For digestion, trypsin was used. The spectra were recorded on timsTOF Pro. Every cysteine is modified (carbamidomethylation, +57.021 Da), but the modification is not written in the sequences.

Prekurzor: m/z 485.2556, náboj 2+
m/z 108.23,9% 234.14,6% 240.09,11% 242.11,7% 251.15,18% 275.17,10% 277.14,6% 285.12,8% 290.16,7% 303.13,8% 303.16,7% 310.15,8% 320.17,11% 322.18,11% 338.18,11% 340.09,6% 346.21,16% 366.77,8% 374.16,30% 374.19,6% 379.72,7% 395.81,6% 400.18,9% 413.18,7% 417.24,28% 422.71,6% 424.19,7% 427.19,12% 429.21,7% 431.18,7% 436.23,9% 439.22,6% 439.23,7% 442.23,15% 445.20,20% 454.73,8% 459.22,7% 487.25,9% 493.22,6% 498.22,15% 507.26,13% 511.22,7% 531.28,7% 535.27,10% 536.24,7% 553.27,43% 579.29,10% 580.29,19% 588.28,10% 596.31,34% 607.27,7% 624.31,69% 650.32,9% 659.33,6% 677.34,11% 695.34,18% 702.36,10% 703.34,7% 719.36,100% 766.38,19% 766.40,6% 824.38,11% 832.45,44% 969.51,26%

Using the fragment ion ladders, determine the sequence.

The precursor appears at m/z 485.2556 with charge 2+; its neutral mass is 968.497 Da.

Take water plus a proton (19.018) as the start and read the y series from the C-terminus:
y(n) 275.17: +256.15 = possibly K + Q (order not shown)
y(n) 346.21: +71.04 = A
y(n) 417.24: +71.03 = A
y(n) 531.28: +114.04 = N
y(n) 719.36: +188.08 = possibly G + M, or S + T (order not shown)
y(n) 832.45: +113.09 = L/I
The gap from the last y ion to the whole peptide (MH+) is 137.05, which corresponds to H

b fragments, read from the N-terminus, starting with one proton (1.007):
b2 251.15: +250.14 = possibly H + L/I (order not shown)
b3 338.18: +87.03 = S
b4 439.23: +101.05 = T
b5 553.27: +114.04 = N
b6 624.31: +71.04 = A
b7 695.34: +71.03 = A
b8 766.38: +71.04 = A
From the final b ion to the full peptide (MH+, water subtracted): 185.11 = possibly G + K (order not shown)

From these steps alone: HLSTNAAA{185.11}. Any L could be I.

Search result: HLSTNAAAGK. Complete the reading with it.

185.11 Da is GK, whose residues add up to 185.116.
The peptide's calculated mass is 968.504 Da.

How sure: high
Fragment annotation:
251.15,b2+
275.17,y3+
277.14,b5++
285.12,internal STN-H2O
303.13,internal STN
320.17,b3-H2O+
338.18,b3+
346.21,y4+
374.16,internal STNA
417.24,y5+
439.23,b4+
531.28,y6+
535.27,b5-H2O+
536.24,b5-NH3+
553.27,b5+
596.31,a6+
607.27,b6-NH3+
624.31,b6+
677.34,b7-H2O+
695.34,b7+
719.36,y8+
766.38,b8+
832.45,y9+
969.51,precursor+